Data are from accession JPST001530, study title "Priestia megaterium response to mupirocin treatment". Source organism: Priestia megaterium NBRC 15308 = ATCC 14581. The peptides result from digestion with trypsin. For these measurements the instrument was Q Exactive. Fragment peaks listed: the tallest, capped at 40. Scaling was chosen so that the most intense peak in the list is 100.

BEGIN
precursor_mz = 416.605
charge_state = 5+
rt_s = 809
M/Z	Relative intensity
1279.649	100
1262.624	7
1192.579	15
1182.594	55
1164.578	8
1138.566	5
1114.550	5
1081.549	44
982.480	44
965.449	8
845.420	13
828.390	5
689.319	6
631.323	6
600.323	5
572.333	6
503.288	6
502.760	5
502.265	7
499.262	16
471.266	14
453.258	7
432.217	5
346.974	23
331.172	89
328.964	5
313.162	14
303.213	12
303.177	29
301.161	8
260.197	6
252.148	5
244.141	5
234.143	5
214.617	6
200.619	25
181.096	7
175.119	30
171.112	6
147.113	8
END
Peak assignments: {"175.119": "y1", "432.217": "y3", "689.319": "y5", "845.420": "y6", "982.480": "y7", "1081.549": "y8", "1182.594": "y9", "1279.649": "y10", "244.141": "b2", "331.172": "b3", "214.617": "b4^2", "499.262": "b5", "828.390": "y6-NH3", "965.449": "y7-NH3", "1164.578": "y9-H2O", "1262.624": "y10-NH3", "631.323": "y10-H2O^2", "313.162": "b3-H2O", "303.177": "a3", "471.266": "a5"}
Shortlist:
  RSSPAEGDPTVHRQEQER (very high, 99%)
Calculated mass: 2077.9889 Da
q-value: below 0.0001
Observed mass: 2077.989 Da
Order not fixed by the main ion series: R1-S2, E6-D8, Q14-E15, Q16-E17